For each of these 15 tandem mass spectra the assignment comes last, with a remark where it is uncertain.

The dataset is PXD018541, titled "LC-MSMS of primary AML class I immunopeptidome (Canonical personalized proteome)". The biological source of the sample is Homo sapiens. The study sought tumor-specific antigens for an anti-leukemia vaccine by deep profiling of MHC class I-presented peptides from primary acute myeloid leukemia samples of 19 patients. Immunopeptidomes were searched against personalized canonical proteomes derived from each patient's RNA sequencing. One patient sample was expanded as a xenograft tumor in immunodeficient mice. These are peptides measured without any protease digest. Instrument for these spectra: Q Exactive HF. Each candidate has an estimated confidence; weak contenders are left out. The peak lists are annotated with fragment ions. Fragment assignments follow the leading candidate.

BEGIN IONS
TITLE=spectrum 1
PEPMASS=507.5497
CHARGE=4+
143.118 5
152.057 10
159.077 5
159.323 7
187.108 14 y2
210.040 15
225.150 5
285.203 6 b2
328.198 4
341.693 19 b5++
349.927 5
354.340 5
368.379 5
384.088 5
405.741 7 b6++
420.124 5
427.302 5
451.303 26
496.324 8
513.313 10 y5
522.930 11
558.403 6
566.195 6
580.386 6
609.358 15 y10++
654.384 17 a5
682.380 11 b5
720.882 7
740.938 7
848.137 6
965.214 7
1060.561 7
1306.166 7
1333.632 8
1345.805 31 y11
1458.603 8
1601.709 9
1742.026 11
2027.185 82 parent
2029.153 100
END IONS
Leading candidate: RKPYHKKRKYELGRPA
Estimated confidence: 0.90
Bonds covered: 5 of 15 | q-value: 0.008 | Source protein: Small ribosomal subunit protein eS8 (RPS8, P62241) | Organism: Homo sapiens

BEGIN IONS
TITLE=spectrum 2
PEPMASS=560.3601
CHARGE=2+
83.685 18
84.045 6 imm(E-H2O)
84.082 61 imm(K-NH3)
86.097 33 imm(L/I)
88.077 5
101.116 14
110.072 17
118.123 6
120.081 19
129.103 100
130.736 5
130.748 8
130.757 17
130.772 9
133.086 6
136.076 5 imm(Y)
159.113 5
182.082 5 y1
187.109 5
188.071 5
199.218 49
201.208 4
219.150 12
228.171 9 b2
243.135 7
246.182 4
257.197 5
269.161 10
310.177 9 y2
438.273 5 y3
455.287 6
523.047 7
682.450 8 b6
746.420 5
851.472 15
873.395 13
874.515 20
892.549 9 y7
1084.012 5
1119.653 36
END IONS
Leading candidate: KVIELVKKY
Estimated confidence: 0.90
Bonds covered: 4 of 8 | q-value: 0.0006 | Source protein: Myb-related protein B (MYBL2, P10244) | Organism: Homo sapiens

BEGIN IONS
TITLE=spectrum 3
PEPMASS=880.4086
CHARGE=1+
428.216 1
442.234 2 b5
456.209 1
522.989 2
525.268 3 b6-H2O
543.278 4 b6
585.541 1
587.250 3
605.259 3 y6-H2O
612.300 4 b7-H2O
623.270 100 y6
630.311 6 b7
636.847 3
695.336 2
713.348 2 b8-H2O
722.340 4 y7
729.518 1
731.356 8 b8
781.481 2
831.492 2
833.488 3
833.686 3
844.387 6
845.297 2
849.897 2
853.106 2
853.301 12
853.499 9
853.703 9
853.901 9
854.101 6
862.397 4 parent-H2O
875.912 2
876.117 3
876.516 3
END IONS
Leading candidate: SAVPSTSTM
Estimated confidence: 0.99
Bonds covered: 6 of 8 | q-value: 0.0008 | Source protein: Stimulator of interferon genes protein (STING1, Q86WV6) | Organism: Homo sapiens

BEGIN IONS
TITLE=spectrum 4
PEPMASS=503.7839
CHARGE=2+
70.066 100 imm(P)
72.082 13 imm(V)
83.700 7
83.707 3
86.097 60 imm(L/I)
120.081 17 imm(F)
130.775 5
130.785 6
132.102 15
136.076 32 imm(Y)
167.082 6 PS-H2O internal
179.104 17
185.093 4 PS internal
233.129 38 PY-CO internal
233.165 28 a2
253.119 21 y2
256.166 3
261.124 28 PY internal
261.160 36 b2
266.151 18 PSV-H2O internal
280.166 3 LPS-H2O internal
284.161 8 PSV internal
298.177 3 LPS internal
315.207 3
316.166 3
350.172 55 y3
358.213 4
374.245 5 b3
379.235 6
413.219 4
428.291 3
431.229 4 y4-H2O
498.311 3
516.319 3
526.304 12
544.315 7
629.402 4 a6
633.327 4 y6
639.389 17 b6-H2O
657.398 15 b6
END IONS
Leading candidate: FLLPSVPYA
Estimated confidence: 0.99
Bonds covered: 4 of 8 | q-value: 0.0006 | Source protein: Putative HERC2-like protein 3 (HERC2P3, Q9BVR0) | Organism: Homo sapiens

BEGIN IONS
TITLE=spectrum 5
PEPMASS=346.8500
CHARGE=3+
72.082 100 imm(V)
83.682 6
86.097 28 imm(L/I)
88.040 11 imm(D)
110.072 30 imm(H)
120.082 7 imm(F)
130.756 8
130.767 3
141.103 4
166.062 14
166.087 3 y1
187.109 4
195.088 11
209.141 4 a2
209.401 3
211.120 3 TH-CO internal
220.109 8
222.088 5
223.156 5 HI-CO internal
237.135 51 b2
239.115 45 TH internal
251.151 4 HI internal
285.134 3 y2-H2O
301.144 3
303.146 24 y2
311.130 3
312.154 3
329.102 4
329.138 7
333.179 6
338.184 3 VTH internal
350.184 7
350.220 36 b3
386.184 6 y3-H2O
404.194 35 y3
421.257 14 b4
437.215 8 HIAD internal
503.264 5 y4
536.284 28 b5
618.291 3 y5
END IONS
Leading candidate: VHIADVTHF
Estimated confidence: 0.99
Bonds covered: 7 of 8 | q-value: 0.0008 | Source protein: DIS3-like exonuclease 1 (DIS3L, Q8TF46) | Organism: Homo sapiens

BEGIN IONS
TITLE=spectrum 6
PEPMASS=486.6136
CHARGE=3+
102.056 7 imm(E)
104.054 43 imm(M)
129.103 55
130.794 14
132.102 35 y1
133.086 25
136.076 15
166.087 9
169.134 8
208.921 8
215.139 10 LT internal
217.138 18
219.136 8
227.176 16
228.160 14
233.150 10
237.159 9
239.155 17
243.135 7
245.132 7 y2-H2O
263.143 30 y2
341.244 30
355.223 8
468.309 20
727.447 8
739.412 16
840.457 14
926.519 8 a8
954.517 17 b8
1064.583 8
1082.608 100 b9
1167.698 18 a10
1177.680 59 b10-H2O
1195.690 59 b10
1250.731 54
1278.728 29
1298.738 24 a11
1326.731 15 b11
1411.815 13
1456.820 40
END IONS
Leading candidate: RPRLTSNEKLML
Estimated confidence: 0.90
Bonds covered: 4 of 11 | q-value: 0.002 | Source protein: Trafficking protein particle complex subunit 4 (TRAPPC4, Q9Y296) | Organism: Homo sapiens

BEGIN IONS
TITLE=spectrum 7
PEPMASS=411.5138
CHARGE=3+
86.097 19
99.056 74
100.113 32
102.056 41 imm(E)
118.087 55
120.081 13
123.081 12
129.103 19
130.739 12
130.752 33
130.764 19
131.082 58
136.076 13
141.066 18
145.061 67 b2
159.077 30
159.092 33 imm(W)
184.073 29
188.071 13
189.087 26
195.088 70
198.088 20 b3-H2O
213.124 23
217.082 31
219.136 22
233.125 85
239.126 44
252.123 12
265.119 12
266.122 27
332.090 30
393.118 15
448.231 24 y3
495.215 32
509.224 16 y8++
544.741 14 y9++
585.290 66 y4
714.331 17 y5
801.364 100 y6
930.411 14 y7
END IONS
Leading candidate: GSASESEHRSW
Estimated confidence: 0.99
Bonds covered: 7 of 10 | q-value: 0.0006 | Source protein: Nuclear receptor-interacting protein 1 (NRIP1, P48552) | Organism: Homo sapiens

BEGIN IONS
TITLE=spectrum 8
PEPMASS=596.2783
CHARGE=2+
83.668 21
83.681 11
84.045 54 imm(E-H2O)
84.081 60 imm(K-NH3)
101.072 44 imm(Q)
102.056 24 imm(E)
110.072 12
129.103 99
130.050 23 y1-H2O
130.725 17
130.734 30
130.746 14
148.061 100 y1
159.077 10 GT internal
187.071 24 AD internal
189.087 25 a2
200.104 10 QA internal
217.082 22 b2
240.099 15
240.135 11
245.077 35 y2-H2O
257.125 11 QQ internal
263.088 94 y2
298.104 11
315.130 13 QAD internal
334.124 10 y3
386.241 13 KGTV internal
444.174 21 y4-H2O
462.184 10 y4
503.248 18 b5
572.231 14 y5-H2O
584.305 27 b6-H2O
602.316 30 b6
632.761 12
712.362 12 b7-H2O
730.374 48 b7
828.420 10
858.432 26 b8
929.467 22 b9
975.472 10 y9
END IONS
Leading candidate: SEKGTVQQADE
Estimated confidence: 0.99
Bonds covered: 7 of 10 | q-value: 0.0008 | Source protein: Large ribosomal subunit protein uL6 (RPL9, P32969) | Organism: Homo sapiens

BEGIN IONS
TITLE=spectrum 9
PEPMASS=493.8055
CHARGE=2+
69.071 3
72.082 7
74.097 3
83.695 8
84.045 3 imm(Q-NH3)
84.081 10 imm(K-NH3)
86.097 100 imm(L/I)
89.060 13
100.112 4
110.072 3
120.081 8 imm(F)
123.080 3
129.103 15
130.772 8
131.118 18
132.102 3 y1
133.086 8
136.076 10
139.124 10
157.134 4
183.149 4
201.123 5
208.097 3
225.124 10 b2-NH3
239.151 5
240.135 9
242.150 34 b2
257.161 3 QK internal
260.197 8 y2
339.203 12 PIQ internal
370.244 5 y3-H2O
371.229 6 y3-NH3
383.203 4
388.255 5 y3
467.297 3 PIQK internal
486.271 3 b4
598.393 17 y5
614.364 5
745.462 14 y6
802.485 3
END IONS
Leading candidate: IQFPIQKI
Estimated confidence: 0.99
Bonds covered: 6 of 7 | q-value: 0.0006 | Source protein: SURP and G-patch domain-containing protein 2 (SUGP2, Q8IX01) | Organism: Homo sapiens

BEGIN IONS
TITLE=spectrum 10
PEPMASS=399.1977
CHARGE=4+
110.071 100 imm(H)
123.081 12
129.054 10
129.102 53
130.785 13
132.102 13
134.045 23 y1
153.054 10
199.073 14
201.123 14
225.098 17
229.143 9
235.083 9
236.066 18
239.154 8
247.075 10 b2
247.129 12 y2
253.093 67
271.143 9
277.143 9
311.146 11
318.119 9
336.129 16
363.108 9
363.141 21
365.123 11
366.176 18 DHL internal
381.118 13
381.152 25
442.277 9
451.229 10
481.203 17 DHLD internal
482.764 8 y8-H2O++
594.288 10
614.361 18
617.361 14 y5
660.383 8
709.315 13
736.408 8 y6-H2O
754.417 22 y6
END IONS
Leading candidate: MDHLDIDHNKKID
Estimated confidence: 0.90
Bonds covered: 5 of 12 | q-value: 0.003 | Source protein: Filaggrin (FLG, P20930) | Organism: Homo sapiens

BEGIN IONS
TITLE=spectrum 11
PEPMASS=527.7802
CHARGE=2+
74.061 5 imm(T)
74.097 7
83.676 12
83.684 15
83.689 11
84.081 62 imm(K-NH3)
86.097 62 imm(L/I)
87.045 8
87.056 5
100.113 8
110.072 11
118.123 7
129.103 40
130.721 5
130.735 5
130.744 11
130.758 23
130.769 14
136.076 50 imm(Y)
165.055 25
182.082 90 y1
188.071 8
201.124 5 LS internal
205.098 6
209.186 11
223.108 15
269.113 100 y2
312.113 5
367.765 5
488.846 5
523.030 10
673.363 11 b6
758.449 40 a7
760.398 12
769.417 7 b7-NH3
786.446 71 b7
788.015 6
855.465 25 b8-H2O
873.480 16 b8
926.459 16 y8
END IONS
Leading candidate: KTRETGLSY
Estimated confidence: 0.98
Bonds covered: 4 of 8 | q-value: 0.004 | Source protein: Origin recognition complex subunit 1 (ORC1, Q13415) | Organism: Homo sapiens

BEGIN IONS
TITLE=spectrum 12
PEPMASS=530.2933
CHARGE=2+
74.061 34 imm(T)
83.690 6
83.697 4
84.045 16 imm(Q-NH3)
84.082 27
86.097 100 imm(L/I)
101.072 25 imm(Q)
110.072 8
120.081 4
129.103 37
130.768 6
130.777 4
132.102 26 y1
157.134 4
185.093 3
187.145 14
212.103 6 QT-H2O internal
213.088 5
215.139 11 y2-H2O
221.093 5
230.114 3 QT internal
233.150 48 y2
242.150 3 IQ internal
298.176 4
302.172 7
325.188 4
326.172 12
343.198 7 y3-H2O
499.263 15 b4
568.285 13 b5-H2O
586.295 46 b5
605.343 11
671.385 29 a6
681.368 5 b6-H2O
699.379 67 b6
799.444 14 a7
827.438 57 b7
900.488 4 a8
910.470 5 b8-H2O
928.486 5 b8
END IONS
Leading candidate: RLNDSIQTL
Estimated confidence: 0.98
Bonds covered: 5 of 8 | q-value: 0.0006 | Source protein: Multimerin-1 (MMRN1, Q13201) | Organism: Homo sapiens

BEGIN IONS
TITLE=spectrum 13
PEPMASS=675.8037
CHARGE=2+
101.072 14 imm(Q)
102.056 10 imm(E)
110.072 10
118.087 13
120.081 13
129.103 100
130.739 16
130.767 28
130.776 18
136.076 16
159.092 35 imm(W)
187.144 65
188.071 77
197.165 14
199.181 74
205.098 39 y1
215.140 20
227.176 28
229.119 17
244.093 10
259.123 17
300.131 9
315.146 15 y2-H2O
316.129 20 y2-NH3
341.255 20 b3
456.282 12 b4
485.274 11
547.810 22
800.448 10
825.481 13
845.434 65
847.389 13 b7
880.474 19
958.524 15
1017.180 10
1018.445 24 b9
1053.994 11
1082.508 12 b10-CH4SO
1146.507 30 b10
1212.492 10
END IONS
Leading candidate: KVLDDM(ox)EGNQW
Estimated confidence: 0.99
Bonds covered: 5 of 10 | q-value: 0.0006 | Source protein: Serine/threonine-protein kinase VRK2 (VRK2, Q86Y07) | Organism: Homo sapiens

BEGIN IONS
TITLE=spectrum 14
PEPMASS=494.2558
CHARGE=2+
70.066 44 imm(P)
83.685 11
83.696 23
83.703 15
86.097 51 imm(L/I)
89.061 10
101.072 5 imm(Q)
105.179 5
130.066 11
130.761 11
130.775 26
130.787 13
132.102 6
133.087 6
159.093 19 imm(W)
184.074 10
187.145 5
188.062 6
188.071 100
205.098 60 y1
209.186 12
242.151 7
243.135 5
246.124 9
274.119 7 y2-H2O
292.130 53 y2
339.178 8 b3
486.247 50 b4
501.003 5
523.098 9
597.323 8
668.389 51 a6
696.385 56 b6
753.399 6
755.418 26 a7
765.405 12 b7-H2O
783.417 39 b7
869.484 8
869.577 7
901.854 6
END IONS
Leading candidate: (pyro)-QARFPLSW
Estimated confidence: 0.98
Bonds covered: 4 of 7 | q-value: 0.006 | Source protein: Myeloid-associated differentiation marker (MYADM, Q96S97) | Organism: Homo sapiens

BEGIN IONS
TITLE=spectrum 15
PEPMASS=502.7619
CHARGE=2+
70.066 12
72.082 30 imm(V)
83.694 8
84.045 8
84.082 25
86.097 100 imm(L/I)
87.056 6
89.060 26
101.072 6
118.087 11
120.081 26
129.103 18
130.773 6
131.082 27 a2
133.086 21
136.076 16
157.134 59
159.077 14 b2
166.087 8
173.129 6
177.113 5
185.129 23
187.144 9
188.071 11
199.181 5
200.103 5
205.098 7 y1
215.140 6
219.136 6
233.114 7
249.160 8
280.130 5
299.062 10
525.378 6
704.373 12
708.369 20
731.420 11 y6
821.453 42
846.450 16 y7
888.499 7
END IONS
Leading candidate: SADGTVRIW
Estimated confidence: 0.70
Alternative assignments: SADGTVRLW (0.15)